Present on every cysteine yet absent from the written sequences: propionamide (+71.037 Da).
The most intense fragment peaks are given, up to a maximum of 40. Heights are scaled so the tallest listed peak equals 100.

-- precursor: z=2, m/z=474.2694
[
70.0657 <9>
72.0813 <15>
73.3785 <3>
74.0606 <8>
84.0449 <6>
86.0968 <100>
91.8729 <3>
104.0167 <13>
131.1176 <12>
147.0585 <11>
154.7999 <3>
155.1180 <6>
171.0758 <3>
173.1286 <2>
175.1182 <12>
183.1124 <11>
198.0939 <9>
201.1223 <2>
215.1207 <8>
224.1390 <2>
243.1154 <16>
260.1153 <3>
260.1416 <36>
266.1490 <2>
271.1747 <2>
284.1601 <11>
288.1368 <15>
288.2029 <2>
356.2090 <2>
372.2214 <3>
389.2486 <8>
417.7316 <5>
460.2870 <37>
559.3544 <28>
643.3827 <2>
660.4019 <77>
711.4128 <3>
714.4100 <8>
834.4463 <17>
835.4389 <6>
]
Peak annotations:
175.1182 y1 +R
288.2029 y2 +L
389.2486 y3 +T
460.2870 y4 +A
559.3544 y5 +V
660.4019 y6 +T
834.4463 y7 +C
417.7316 y7++
288.1368 b2 +LC
271.1747 y2-NH3
372.2214 y3-NH3
260.1416 a2
173.1286 TV-CO internal
183.1124 TV-H2O internal
201.1223 TV internal
72.0813 immonium V
74.0606 immonium T
86.0968 immonium L/I
Candidates, best first:
#1 LCTVATLR, probability 99%
Theoretical neutral mass: 946.5270 Da; Bonds covered: 7 of 7; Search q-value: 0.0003; Protein: Albumin (ALB, P02768); Location: 98-105; Species: Homo sapiens; Measured neutral mass: 946.524 Da; Stretches of unproven order: none

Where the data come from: Organism(s): Homo sapiens. Recorded for this sample: material: brain tissue, Brodmann area 39; extract: sarkosyl-insoluble fraction; clinical group: progressive supranuclear palsy. The peptides result from digestion with trypsin. Precursors were fragmented using HCD; instrument: Q Exactive HF.